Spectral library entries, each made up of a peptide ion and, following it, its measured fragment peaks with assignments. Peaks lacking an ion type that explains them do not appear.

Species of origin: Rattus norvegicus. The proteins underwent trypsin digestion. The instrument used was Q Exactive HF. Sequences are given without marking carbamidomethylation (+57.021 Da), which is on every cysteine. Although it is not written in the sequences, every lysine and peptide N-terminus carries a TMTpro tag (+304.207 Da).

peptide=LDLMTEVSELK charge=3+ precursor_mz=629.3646
189.087 / 56 = int(SE-28)
213.087 / 128 = int(TE-18)
217.082 / 85 = int(SE)
231.098 / 120 = int(TE)
305.215 / 139 = tag ion
418.299 / 118 = b1
451.320 / 999 = y1
533.326 / 435 = b2
564.404 / 569 = y2
618.414 / 46 = a3
646.410 / 901 = b3
675.437 / 56 = y3-18
693.447 / 198 = y3
749.457 / 43 = a4
762.469 / 46 = y4-18
777.450 / 710 = b4
780.480 / 460 = y4
860.487 / 737 = b5-18
878.497 / 350 = b5
979.546 / 62 = a6
989.529 / 270 = b6-18
1007.540 / 566 = b6
1106.610 / 47 = b7
1175.629 / 58 = b8-18
Posterior probability: 0.99

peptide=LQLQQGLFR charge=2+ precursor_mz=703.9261
120.081 / 67 = immonium F
158.092 / 20 = y1-17
175.119 / 97 = y1
305.161 / 37 = y2-17
305.214 / 57 = tag ion
390.303 / 33 = a1
418.298 / 85 = b1
492.293 / 29 = y4
546.357 / 84 = b2
603.325 / 15 = y5-17
620.352 / 23 = y5
659.441 / 61 = b3
731.384 / 13 = y6-17
748.410 / 36 = y6
787.500 / 56 = b4
861.494 / 55 = y7
915.559 / 23 = b5
972.579 / 29 = b6
989.552 / 111 = y8
1085.665 / 33 = b7
1406.844 / 999 = precursor
Posterior probability: 0.99

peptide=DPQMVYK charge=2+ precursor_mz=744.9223
136.076 / 13 = immonium Y
226.118 / 102 = int(PQ)
305.214 / 107 = tag ion
357.159 / 98 = int(PQM)
420.241 / 999 = b1
451.320 / 272 = y1
456.227 / 79 = int(PQMV)
517.293 / 22 = b2
614.383 / 431 = y2
617.358 / 41 = a3
619.293 / 25 = int(PQMVY)
645.352 / 166 = b3
713.451 / 219 = y3
735.917 / 18 = precursor-18^2
736.407 / 24 = precursor-17^2
748.398 / 78 = a4
776.393 / 272 = b4
844.491 / 189 = y4
847.466 / 54 = a5
875.461 / 291 = b5
955.525 / 18 = y5-17
972.551 / 42 = y5
1010.531 / 17 = a6
1038.524 / 127 = b6
1069.603 / 895 = y6
1488.837 / 896 = precursor
Posterior probability: 0.99

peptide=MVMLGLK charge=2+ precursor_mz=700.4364
305.214 / 135 = tag ion
408.260 / 90 = a1
436.255 / 330 = b1
451.320 / 250 = y1
507.328 / 50 = a2
535.323 / 292 = b2
564.404 / 83 = y2
621.425 / 326 = y3
638.369 / 37 = a3
666.364 / 356 = b3
734.510 / 207 = y4
751.453 / 51 = a4
779.448 / 264 = b4
836.469 / 223 = b5
865.550 / 213 = y5
921.560 / 42 = a6
949.553 / 147 = b6
964.618 / 151 = y6
1399.866 / 999 = precursor
Posterior probability: 0.99